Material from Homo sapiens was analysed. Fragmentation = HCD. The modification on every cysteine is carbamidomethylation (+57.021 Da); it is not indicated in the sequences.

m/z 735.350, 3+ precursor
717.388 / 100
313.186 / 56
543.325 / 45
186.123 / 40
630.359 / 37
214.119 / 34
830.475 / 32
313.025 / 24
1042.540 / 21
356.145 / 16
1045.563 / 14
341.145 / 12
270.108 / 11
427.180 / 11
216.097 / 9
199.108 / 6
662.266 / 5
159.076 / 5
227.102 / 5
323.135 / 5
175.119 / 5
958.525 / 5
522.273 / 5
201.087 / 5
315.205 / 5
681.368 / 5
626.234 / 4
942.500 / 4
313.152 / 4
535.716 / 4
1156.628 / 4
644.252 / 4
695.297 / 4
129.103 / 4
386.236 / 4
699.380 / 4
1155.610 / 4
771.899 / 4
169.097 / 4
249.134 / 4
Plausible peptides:
1. EASASSEPEEAASQLSSPSLAR - 90%
Formula: C89H146N26O39
Calculated monoisotopic mass: 2203.0240 Da
Share of listed intensity explained: 58%
Bond coverage: 9 of 21
Organism: Homo sapiens
Assignments:
  175.12 y1
  543.33 y5
  630.36 y6
  717.39 y7
  830.48 y8
  958.53 y9
  1045.56 y10
  771.90 y15^2+
  201.09 b2
  662.27 b7
  699.38 y7-H2O
  270.11 b3-H2O
  341.15 b4-H2O
  644.25 b7-H2O
  159.08 AS internal
  199.11 EP-CO internal
  216.10 SQ internal
  227.10 EP internal
  356.15 EPE internal
  427.18 PEEA internal